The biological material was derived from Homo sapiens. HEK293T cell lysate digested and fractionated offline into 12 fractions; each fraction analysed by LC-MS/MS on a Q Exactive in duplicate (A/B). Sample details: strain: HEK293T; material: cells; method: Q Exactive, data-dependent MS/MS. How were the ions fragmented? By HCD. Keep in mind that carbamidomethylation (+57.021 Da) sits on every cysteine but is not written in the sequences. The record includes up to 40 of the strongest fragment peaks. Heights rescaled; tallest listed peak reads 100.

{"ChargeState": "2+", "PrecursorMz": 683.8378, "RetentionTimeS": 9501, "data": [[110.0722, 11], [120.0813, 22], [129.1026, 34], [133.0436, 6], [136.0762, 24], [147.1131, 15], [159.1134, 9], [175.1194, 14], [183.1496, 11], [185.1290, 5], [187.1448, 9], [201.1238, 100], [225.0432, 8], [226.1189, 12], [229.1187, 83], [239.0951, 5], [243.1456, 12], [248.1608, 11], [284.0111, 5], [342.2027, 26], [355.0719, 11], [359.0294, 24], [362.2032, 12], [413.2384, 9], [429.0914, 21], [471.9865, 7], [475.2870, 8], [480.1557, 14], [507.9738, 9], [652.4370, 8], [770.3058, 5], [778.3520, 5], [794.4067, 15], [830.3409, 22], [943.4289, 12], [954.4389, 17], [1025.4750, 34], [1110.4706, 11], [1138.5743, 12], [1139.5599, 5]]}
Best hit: DIIACGFDINKT (prob. 0.99)
Modified residues: only the fixed ones | Formula: C59H95N15O20S | Monoisotopic mass: 1365.6599 Da | Bonds covered: 7 of 11 | Protein: Tryptophan--tRNA ligase, cytoplasmic (WARS1, P23381) | Residues: 221-232 | Organism: Homo sapiens | Precursor neutral mass: 1365.661 Da | Order not shown by the fragments: D1-I2, G6-D8, K11-T12
Peak annotations:
ion	m/z
a2+	201.12
b2+	229.12
y9+	1025.48
b3+	342.20
immonium F	120.08
y8+	954.44
y7+	794.41
internal CGFD	480.16
internal NK	243.15
y3+	362.20
y2+	248.16
b4+	413.24
y4+	475.29
immonium C(cam)	133.04
internal IA	185.13